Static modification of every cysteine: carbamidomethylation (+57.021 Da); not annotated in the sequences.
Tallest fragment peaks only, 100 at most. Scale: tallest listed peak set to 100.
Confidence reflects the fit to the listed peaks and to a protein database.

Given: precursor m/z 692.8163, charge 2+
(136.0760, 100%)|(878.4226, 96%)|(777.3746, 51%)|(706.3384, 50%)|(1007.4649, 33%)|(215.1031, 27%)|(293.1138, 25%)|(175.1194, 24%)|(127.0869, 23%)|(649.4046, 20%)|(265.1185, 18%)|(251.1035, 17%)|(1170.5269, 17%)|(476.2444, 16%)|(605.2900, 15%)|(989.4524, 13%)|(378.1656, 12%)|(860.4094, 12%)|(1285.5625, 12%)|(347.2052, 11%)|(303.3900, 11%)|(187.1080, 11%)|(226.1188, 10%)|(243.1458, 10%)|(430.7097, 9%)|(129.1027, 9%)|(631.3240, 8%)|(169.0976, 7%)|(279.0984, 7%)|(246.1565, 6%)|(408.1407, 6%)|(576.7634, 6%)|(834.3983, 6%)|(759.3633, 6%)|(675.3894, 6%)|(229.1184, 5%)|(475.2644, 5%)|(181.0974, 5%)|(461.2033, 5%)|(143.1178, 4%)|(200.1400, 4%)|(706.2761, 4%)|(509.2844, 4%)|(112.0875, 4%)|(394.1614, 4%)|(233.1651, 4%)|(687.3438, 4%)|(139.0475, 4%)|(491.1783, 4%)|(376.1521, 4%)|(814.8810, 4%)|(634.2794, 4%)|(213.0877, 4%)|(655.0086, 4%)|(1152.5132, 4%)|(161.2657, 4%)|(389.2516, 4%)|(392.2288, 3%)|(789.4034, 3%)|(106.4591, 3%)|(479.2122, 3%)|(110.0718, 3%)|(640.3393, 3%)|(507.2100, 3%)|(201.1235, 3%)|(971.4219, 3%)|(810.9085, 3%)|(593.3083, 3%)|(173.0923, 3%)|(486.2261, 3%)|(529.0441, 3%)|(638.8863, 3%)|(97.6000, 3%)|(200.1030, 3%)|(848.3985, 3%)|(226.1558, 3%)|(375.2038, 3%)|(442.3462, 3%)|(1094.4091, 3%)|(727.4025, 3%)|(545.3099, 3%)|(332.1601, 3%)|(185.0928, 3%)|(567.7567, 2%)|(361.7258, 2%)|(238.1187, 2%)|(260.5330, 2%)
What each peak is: y1+ = 175.1194; y2+ = 246.1565; y3+ = 347.2052; y4+ = 476.2444; y5+ = 605.2900; y6+ = 706.3384; y7+ = 777.3746; y8+ = 878.4226; y9+ = 1007.4649; y10+ = 1170.5269; y11+ = 1285.5625; b2+ = 215.1031; b3+ = 378.1656; b4+ = 507.2100; y7-H2O+ = 759.3633; y8-H2O+ = 860.4094; y8-H2O++ = 430.7097; y9-H2O+ = 989.4524; y10-H2O+ = 1152.5132; y10-H2O++ = 576.7634; y11-H2O++ = 634.2794; a2+ = 187.1080; a4+ = 479.2122; int(TA) = 173.0923; int(DY-CO) = 251.1035; int(YE-CO) = 265.1185; int(DY) = 279.0984; int(YE) = 293.1138; int(YET-H2O) = 376.1521; int(YET) = 394.1614; int(DYE) = 408.1407; imm(R-NH3) = 112.0875; imm(Y) = 136.0760
Plausible peptides:
#1 VDYETATEETAR (prob. 0.99)
Theoretical neutral mass: 1383.6154 Da
Error: +1.9 ppm
Bonds covered: 11 of 11
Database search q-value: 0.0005
Organism: Methanococcus maripaludis
Measured neutral mass: 1383.618 Da
Stretches of unproven order: none

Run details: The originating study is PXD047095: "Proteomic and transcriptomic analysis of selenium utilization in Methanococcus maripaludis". Species of origin: Methanococcus maripaludis. The study asks which genes and proteins of the methanogenic archaeon Methanococcus maripaludis respond to selenium supply. Five replicate cultures grown with selenite (culture 0) were serially passaged eight times in selenium-free medium (cultures 1 to 8), and the proteome and transcriptome of selenium-adequate and selenium-depleted cells were compared. Selenium sources and putative transporter mutants were further tested with a reporter strain. Proteins were digested with trypsin. For these measurements the instrument was Q Exactive and fragmentation was done by HCD.